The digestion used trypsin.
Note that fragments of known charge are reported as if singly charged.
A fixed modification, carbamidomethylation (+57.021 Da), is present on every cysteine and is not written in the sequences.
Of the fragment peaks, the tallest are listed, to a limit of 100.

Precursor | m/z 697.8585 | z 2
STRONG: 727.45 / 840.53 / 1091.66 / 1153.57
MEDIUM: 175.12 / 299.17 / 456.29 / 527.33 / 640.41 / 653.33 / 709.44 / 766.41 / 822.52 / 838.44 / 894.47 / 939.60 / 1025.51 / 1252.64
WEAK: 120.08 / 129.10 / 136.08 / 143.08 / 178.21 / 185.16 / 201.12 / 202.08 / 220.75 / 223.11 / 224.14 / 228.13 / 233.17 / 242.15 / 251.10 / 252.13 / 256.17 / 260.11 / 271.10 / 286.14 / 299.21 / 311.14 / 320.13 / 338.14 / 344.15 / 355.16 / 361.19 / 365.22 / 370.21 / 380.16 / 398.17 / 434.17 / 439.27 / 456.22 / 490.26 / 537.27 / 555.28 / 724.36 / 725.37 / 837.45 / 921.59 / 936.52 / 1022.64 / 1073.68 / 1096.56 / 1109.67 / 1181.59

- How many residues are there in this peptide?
  The peptide is 12 residues long.

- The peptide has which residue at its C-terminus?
  R = arginine.

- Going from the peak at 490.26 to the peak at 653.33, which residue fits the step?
  The peaks are 163.07 apart, matching tyrosine (Y) with residue mass 163.06.

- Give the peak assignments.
  y(1) +R	175.12
y(4) +SVE	490.26
y(5) +Y	653.33
y(6) +L	766.41
y(7) +Q	894.47
y(8) +M	1025.51
y(9) +A	1096.56
y(10) +G	1153.57
y(11) +V	1252.64
b(1) +[Carbamyl]-V	143.08
b(2) +V	242.15
b(3) +G	299.17
b(4) +A	370.21
b(2)-H2O	224.14
b(7)-NH3	725.37
internal VGA	228.13
internal GAM	260.11
imm Y	136.08

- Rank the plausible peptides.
  [Carbamyl]-VVGAMQLYSVER (85%)